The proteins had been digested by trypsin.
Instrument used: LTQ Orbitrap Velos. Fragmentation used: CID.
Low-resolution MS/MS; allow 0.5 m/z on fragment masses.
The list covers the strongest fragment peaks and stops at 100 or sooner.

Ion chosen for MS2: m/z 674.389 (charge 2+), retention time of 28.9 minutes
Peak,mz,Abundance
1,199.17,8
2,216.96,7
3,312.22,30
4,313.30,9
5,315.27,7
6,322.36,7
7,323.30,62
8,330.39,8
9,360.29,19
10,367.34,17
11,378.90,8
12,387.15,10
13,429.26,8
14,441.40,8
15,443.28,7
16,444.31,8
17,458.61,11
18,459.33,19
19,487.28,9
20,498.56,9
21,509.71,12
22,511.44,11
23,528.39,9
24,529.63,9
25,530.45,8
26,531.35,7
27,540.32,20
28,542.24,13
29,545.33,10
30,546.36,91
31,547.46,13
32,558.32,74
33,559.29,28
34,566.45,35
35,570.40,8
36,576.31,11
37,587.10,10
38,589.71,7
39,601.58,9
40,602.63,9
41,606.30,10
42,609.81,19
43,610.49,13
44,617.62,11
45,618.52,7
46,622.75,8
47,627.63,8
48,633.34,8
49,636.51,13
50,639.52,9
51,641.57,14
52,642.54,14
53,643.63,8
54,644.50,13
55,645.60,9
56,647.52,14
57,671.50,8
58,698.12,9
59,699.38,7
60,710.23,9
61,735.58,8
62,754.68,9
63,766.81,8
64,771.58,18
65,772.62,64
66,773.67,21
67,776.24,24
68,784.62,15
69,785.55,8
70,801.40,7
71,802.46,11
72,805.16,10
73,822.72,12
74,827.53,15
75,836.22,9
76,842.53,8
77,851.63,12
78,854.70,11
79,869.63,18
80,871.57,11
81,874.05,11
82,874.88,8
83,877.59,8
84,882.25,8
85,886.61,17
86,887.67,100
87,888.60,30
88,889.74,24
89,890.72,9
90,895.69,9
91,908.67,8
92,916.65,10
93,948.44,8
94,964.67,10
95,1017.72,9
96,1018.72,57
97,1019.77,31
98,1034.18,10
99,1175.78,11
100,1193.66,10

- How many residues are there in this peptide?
  A total of 12 residues.

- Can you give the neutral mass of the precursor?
  M = (m/z − 1.00728) × 2 = 1346.763 Da.

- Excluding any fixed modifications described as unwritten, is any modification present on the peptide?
  Yes, report a heavy SILAC label on K9 and a heavy SILAC label on K12.

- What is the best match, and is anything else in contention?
  ESIMDLLSK(+8)PAK(+8) (prob. 0.99)

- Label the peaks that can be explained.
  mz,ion
199.17,b2-H2O
312.22,b3-H2O
323.30,y3
441.40,y4-H2O
443.28,b4-H2O
459.33,y4
528.39,y5-H2O
546.36,y5
547.46,y5 isotope
558.32,b5-H2O
559.29,b5-H2O isotope
566.45,y10++
576.31,b5
671.50,b6-H2O
772.62,y7
773.67,y7 isotope
802.46,b7
869.63,y8-H2O
871.57,b8-H2O
887.67,y8
888.60,y8 isotope
1018.72,y9
1019.77,y9 isotope
1175.78,b11-H2O
1193.66,b11

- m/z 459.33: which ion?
  The ion y4 gives the peak at m/z 459.33; it corresponds to the last 4 residues (KPAK), charge 1+.

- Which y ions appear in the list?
  y3, y4, y5, y7, y8, y9 and y10.

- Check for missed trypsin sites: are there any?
  There are none.

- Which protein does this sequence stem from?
  Methylcytosine dioxygenase TET1 (Tet1, Q3URK3), residues 1346 to 1357.